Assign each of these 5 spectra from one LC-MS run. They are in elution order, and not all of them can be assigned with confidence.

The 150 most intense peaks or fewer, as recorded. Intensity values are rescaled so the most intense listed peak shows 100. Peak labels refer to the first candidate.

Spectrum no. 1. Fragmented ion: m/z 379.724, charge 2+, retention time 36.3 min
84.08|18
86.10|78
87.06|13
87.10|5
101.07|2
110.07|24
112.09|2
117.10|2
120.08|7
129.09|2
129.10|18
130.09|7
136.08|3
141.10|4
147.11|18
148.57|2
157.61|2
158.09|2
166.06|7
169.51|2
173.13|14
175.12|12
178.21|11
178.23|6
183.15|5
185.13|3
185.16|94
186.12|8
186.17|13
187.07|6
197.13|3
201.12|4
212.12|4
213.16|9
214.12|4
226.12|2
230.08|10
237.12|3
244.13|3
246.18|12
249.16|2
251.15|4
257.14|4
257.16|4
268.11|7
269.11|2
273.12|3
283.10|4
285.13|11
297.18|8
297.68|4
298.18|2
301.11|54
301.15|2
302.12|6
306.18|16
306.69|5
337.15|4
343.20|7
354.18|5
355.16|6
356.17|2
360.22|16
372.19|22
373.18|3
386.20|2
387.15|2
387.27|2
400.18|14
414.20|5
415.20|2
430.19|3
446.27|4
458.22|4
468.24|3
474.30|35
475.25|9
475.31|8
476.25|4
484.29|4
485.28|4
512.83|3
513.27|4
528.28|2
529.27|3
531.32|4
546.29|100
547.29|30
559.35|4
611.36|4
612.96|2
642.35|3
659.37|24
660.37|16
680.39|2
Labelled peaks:
- y1, 147.11
- y2, 246.18
- y3, 360.22
- y4, 475.25
- y5, 546.29
- y6, 659.37
- b2, 213.16
- b5, 513.27
- y1-H2O, 129.10
- y1-NH3, 130.09
- y3-NH3, 343.20
- y5-H2O, 528.28
- y6-NH3, 642.35
- a2, 185.16
- internal IA, 185.13
- internal NV-CO, 186.12
- internal AD, 187.07
- internal NV, 214.12
- internal DN, 230.08
- internal ADN, 301.11
- internal ADNV, 400.18
- internal IADN, 414.20
- Imm-K-NH3, 84.08
- Imm-L/I, 86.10
- Imm-N, 87.06
- Imm-L/I+i, 87.10
- a2+i, 186.17
- internal ADN+i, 302.12
- internal IADN+i, 415.20
- y4+i, 476.25
- y5+i, 547.29
- y6+i, 660.37
Leading candidate: VIADNVK [95%]
Formula: C33H59N9O11; Neutral mass: 757.433 Da

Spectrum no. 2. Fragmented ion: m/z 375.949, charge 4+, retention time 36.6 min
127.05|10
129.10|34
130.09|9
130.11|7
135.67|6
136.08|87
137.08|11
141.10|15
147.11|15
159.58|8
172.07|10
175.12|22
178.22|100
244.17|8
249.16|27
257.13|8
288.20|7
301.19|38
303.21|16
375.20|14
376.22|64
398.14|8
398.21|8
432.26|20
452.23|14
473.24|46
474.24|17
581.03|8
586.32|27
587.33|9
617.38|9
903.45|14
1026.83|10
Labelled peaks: none made
Leading candidate: no reliable match
Neutral mass: 1499.767 Da

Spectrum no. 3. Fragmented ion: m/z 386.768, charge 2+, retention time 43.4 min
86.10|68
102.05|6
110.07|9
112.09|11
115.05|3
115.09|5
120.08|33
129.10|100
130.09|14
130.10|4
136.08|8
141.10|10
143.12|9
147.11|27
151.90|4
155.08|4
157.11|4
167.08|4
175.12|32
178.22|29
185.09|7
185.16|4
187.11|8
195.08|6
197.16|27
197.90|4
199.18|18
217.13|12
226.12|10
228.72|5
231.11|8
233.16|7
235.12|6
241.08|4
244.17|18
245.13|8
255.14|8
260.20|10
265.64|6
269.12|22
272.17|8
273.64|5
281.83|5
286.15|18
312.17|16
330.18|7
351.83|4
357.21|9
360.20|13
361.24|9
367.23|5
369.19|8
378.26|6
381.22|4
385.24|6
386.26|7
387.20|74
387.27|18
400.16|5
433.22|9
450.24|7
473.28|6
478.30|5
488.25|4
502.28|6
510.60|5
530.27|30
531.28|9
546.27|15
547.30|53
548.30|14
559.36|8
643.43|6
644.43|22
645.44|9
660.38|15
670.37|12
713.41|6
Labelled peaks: none made
Leading candidate: unknown
Neutral mass: 771.521 Da

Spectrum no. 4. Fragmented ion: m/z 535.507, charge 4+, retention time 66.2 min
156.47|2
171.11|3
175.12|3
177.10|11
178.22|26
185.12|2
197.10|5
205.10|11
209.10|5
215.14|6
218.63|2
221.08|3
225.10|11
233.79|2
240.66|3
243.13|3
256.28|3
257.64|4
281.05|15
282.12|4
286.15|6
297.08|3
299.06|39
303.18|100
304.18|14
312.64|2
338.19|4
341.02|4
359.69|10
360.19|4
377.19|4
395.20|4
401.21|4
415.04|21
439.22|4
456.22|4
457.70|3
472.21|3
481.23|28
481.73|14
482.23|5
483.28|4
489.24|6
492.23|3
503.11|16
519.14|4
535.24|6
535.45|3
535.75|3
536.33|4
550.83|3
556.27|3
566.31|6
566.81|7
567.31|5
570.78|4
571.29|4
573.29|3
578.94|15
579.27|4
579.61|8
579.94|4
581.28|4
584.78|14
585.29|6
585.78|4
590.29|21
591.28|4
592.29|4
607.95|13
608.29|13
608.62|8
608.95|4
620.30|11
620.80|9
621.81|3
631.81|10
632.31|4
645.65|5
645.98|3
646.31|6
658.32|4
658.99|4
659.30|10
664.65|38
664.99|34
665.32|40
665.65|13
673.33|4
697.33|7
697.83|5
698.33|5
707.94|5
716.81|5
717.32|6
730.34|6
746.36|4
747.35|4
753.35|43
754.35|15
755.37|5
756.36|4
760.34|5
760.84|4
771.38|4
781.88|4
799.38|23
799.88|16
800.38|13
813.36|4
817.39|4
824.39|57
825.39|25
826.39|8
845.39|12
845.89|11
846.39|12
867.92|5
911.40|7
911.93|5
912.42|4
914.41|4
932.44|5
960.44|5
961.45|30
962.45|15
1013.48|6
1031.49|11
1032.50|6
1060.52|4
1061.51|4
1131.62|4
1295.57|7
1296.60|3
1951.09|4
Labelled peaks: none made
Leading candidate: none found
Neutral mass: 2137.999 Da

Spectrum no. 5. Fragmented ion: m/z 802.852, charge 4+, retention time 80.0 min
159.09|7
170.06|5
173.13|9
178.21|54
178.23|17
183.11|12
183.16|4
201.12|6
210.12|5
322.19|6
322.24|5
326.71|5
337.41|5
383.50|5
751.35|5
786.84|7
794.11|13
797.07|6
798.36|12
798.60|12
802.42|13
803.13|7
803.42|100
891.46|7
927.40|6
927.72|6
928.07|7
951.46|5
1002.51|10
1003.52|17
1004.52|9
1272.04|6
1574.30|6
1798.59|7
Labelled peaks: none made
Leading candidate: none found
Neutral mass: 3207.379 Da

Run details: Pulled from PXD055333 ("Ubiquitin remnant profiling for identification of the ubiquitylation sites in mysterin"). Source organism: Homo sapiens. Digestion was done with trypsin. Mass spectrometer Orbitrap Fusion Lumos, fragmentation HCD.